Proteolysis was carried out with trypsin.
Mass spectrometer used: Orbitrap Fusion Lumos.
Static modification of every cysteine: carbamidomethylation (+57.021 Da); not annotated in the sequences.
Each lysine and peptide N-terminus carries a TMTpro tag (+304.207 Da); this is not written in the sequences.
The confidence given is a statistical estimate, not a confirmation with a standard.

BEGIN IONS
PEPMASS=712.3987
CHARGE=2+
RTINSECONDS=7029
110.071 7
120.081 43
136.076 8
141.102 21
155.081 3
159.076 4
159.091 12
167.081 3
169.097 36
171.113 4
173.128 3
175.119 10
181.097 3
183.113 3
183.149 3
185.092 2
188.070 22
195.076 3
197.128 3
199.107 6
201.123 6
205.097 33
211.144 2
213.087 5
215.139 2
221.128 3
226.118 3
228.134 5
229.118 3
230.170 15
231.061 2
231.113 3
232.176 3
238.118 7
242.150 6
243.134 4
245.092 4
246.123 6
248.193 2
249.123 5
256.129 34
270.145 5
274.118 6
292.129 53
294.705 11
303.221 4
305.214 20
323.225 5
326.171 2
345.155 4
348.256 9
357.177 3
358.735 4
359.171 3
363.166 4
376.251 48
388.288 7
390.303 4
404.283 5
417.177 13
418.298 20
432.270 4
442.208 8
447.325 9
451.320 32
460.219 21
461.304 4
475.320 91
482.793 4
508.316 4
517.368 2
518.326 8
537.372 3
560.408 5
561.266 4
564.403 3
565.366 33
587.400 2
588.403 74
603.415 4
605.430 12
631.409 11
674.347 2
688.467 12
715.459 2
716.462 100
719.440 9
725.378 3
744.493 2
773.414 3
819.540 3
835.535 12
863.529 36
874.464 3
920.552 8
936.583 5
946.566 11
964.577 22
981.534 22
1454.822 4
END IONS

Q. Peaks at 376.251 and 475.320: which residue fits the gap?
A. Delta = 99.069; match: valine (V) (residue mass 99.068).

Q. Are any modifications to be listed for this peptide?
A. None.

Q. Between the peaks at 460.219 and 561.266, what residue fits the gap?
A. A gap of 101.047 fits threonine (T), residue mass 101.048.

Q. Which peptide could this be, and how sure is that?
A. {"AVLQFTPASW": "99%"}

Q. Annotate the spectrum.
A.
b4	716.462
b2	475.320
b3	588.403
y2	292.129
b1	376.251
immonium F	120.081
internal PA	169.097
b5	863.529
internal PAS	256.129
y1	205.097
b6	964.577
internal PA-CO	141.102
y4	460.219
tag ion	305.214
a5	835.535
immonium W	159.091
a4	688.467
b6-H2O	946.566
a1	348.256
a2	447.325
y4-H2O	442.208
internal PAS-H2O	238.118
internal LQ	242.150
internal TP	199.107
y2-H2O	274.118
internal TPA	270.145
a6	936.583
a3	560.408
internal FT	249.123
internal AS	159.076
internal TP-CO	171.113
y3	363.166
y5	561.266
y3-H2O	345.155
internal FT-H2O	231.113
internal TPAS	357.177
internal FT-CO	221.128
internal TP-H2O	181.097

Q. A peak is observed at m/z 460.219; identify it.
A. The identity of the m/z 460.219 peak is y4: the last 4 residues (PASW), charge 1+.

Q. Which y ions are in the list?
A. y1, y2, y3, y4 and y5.